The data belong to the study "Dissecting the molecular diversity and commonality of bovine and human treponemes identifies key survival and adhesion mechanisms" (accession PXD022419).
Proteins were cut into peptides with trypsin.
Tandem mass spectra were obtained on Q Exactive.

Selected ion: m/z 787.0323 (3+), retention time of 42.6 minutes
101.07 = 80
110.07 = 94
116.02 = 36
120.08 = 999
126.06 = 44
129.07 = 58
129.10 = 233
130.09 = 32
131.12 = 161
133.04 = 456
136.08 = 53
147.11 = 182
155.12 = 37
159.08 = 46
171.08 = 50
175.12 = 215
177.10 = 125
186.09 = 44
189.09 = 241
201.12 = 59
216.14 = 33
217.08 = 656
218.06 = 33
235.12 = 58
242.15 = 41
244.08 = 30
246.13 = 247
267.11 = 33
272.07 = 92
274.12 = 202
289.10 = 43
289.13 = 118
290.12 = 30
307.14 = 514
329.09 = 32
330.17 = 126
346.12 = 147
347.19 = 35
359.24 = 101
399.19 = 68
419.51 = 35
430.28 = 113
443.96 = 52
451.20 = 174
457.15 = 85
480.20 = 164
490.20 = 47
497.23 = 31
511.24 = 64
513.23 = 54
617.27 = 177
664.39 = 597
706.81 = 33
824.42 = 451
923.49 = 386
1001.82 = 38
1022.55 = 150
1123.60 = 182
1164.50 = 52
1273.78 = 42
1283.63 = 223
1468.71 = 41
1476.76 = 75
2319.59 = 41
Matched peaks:
175.12: y1
359.24: y3
430.28: y4
664.39: y6
824.42: y7
923.49: y8
1022.55: y9
1123.60: y10
1283.63: y11
1468.71: y13
217.08: b2
330.17: b3
490.20: b4
189.09: a2
346.12: int QC(cam)G
101.07: immonium Q
110.07: immonium H
133.04: immonium C(cam)
Top candidate: SELC(cam)IQC(cam)GQC(cam)TVVC(cam)PHAAIR
Assignment confidence: 99%
Mods: carbamidomethylation on C4, carbamidomethylation on C7, carbamidomethylation on C10 and carbamidomethylation on C14
Chemical formula: C95H159N31O31S4
Monoisotopic mass: 2358.0701 Da
Error: +2.1 ppm
Cleavages seen: 13 of 19
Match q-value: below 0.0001
Measured neutral mass: 2358.075 Da
Residues the ladder does not order: S1-E2, I5-C7, G8-Q9, P15-H16, A18-I19